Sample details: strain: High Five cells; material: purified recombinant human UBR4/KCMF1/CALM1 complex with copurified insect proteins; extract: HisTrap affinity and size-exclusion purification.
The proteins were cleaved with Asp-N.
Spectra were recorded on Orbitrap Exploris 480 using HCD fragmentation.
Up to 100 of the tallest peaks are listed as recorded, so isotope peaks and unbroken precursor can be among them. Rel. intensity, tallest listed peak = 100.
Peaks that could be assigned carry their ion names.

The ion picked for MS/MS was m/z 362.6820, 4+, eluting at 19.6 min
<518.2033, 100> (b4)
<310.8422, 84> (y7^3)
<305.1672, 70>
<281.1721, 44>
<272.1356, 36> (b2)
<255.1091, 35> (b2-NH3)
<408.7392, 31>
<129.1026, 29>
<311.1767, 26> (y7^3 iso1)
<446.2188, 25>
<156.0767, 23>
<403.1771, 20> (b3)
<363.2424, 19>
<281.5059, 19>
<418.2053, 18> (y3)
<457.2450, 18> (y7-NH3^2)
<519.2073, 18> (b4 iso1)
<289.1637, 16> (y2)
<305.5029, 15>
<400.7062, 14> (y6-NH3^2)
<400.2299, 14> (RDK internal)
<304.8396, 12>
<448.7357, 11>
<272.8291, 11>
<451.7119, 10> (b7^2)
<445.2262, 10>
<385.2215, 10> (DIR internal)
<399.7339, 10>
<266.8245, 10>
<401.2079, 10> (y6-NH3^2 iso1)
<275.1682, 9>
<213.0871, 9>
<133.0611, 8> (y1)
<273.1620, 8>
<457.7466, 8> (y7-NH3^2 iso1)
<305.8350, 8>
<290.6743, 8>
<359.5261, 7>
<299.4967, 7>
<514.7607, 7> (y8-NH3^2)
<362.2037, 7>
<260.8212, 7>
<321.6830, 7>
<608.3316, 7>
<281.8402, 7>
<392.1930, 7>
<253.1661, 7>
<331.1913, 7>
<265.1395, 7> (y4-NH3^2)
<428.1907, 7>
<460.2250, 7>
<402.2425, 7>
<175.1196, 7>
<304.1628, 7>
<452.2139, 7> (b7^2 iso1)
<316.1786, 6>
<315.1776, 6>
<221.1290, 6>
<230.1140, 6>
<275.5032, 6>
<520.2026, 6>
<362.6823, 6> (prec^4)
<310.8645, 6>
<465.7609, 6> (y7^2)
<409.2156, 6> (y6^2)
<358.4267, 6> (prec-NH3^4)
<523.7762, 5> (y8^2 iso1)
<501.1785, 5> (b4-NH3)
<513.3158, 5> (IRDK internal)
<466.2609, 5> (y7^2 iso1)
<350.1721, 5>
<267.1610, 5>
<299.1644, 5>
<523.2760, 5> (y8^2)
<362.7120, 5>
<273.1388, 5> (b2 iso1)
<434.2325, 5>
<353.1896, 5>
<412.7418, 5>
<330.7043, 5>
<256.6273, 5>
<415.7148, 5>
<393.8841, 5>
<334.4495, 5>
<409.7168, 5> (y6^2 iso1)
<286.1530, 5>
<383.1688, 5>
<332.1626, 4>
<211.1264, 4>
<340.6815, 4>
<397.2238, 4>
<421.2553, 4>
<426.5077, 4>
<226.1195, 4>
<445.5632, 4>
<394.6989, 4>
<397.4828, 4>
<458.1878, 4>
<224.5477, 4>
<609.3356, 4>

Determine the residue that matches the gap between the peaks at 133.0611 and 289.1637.
The observed gap, 156.1026, agrees with the residue mass of arginine (R), 156.1011.

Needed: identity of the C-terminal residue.
Residue: asparagine (N).

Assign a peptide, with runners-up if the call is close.
DRMDIRDKERN
Est. probability: 99%

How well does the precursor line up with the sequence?
m/z (calc) = 362.6822; error = -0.6 ppm.

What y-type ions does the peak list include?
y1, y2, y3, y6, y7 and y8.

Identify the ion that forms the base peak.
The identity of the m/z 518.2033 peak is b4: the first 4 residues (DRMD), charge 1+.

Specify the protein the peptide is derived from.
Protein PRRC2C-like (LOC113493000, A0A7E5VE28), residues 410 to 420.